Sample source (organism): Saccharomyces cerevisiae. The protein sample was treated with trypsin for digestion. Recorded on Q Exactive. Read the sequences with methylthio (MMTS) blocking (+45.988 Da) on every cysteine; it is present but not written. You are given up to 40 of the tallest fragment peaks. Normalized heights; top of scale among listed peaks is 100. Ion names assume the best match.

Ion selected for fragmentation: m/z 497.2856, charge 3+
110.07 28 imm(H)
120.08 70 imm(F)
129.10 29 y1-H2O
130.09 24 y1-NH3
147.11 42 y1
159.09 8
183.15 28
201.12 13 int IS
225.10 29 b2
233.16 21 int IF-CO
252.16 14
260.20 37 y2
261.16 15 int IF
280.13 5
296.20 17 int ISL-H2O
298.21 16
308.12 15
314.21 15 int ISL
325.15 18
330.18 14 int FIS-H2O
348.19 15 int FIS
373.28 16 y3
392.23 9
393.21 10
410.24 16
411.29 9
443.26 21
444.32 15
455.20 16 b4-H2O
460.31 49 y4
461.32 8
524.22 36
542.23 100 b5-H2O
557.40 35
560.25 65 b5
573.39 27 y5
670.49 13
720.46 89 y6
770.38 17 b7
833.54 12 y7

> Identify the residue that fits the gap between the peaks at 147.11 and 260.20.
Observed 113.09, residue mass 113.08, matched to leucine or isoleucine (L/I).

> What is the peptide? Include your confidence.
HSFTSPIFISLLK
P(correct): 0.99
Other candidates: none

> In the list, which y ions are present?
y1, y2, y3, y4, y5, y6 and y7.

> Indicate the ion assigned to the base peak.
m/z 542.23 is assigned as b5-H2O, that is, the first 5 residues (HSFTS), charge 1+ after loss of water.